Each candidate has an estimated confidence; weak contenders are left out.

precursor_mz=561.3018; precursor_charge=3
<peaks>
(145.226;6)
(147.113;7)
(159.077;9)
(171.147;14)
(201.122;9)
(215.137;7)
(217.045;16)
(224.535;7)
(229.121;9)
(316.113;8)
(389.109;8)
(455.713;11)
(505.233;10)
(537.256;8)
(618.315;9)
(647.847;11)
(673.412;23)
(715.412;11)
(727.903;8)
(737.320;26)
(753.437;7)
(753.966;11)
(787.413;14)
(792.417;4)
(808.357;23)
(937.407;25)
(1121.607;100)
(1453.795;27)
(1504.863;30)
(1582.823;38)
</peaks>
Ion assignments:
m/z 147.113: y1 +K
m/z 673.412: y6
m/z 1453.795: y12
m/z 1582.823: y13 +E
m/z 229.121: b2 +VE
m/z 455.713: b7 2+
m/z 505.233: b8 2+ +V
m/z 201.122: a2
Peptide: VEDKHWDVLTAIQK
Chance of being right: 0.90
Mods: none
Chemical formula: C76H120N20O23
Theoretical neutral mass: 1680.8835 Da
Backbone bonds with an ion: 5 of 13
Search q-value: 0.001
Protein's organism: Drosophila melanogaster
Measured neutral mass: 1680.884 Da

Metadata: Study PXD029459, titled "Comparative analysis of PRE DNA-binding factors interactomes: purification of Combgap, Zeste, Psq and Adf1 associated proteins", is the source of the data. Material from Drosophila melanogaster was analysed. The sample: strain: S2 cells; material: nuclear extract; extract: immunoprecipitation eluate. Digest: trypsin. The peptides were measured on Orbitrap Fusion Lumos.